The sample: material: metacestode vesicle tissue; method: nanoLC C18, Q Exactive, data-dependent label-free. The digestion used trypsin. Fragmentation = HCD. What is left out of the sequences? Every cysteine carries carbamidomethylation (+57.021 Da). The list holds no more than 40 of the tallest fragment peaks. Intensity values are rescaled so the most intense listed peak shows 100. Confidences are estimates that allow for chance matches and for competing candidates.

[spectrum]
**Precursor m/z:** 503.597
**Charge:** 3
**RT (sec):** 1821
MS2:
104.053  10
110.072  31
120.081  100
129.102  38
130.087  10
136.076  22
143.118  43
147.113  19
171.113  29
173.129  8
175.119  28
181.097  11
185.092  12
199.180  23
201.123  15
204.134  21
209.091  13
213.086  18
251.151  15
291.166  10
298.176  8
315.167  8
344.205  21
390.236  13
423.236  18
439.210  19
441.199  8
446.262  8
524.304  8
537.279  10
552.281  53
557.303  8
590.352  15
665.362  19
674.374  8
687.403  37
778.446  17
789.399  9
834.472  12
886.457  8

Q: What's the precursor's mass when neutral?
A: That works out to 1507.769 Da: (m/z − 1.00728) × 3.

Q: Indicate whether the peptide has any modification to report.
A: No modification to report.

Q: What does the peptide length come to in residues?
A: Peptide length = 14 residues.

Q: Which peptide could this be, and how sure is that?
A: HLGMIAPDVEIEGK
Est. probability: 99%

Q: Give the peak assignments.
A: 104.053 = immonium M | 110.072 = immonium H | 129.102 = y1-H2O | 130.087 = y1-NH3 | 147.113 = y1 | 204.134 = y2 | 251.151 = b2 | 315.167 = y3-H2O | 439.210 = b4 | 441.199 = int. PDVE | 446.262 = y4 | 674.374 = y6 | 789.399 = y7 | 886.457 = y8

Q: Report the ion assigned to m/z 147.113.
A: The ion y1 accounts for m/z 147.113: the last residue (K), charge 1+.

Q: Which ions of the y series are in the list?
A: y1, y2, y4, y6, y7 and y8.

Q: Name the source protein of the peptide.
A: SUMO-activating enzyme subunit (EmuJ_001145300, A0A068YNS2), residues 478 to 491.